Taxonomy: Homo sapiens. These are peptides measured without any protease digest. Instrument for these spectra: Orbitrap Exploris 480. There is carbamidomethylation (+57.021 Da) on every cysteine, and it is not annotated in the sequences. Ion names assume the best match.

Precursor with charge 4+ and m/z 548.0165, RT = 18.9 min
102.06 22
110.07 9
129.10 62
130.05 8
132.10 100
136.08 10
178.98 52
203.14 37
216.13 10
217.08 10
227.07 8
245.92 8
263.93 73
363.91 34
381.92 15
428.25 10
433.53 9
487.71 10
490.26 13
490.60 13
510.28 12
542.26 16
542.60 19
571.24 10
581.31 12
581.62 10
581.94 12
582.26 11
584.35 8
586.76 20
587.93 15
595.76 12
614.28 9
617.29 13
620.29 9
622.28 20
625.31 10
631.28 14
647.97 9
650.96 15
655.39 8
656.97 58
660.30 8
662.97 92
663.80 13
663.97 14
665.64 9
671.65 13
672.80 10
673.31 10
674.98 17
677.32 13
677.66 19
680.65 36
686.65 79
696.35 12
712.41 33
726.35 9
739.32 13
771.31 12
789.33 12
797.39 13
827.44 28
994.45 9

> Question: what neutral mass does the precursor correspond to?
2188.037 Da, found by subtracting 1.00728 from the m/z and multiplying the difference by 4.

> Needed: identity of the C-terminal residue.
L/I (leucine or isoleucine).

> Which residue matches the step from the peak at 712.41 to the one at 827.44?
The match is aspartate (D): gap 115.03, residue mass 115.03.

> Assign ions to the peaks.
ion	m/z
y_1	132.10
y_2	203.14
y_4	428.25
y_5	584.35
y_6	655.39
y_7	712.41
y_8	827.44
b_7	789.33
b_11²⁺	595.76
b_12²⁺	631.28
b_14²⁺	739.32
b_17³⁺	587.93
b_18³⁺	620.29
b_19³⁺	662.97
b_20³⁺	686.65
b_2-H2O	227.07
b_5-H2O	571.24
b_7-H2O	771.31
b_11-H2O²⁺	586.76
b_12-H2O²⁺	622.28
b_13-H2O²⁺	672.80
a_1	102.06
a_2	217.08
internal SK	216.13

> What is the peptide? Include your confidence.
1) EDSKEAEKSGEATDGARPQAL 0.99

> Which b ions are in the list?
b7, b11, b12, b14, b17, b18, b19 and b20.

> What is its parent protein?
Chromogranin-A (CHGA, P10645), residues 134 to 154.

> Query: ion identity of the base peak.
For m/z 132.10, the assignment is y_1: the last residue (L), charge 1+.